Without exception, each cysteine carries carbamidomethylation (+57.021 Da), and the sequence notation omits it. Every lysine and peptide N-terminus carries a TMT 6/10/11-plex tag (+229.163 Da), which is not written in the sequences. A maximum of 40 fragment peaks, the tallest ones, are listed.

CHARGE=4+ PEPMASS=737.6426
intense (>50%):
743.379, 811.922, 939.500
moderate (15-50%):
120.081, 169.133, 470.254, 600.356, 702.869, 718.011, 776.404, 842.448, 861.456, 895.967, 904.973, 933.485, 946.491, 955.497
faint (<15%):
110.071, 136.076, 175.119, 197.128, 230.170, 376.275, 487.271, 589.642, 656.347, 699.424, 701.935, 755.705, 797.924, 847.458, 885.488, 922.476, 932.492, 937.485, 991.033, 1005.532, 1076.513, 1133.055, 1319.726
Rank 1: GAEIVADTFRDFAVSTVPVSGSSHLR
Certainty: near certain
Mass error: +0.4 ppm
Matched intensity: 80%
Protein match: Putative hydrolase DDAH2 (Ddah2, Q99LD8)
Organism: Mus musculus
Stretches of unproven order: G1-E3, A6-D7, T8-D11, G21-L25
Assignments:
imm H	110.07
imm F	120.08
internal VP-CO	169.13
y_1	175.12
internal VP	197.13
intact tag	230.17
y_9^2	470.25
b_3	487.27
b_4	600.36
y_6	656.35
b_5	699.42
b_11^2	702.87
y_7	743.38
b_12^2	776.40
b_13^2	811.92
y_8	842.45
b_14^2	861.46
b_7	885.49
b_15-H2O^2	895.97
b_15^2	904.97
y_9-NH3	922.48
y_9	939.50
b_16-H2O^2	946.49
b_16^2	955.50

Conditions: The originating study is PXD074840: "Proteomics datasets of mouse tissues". Organism: Mus musculus. Recorded for this sample: strain: C57BL/6N; sex: male and female mixed in TMT set. Peptides were produced with trypsin as the protease. MS/MS on Orbitrap Exploris 240, fragmentation by HCD.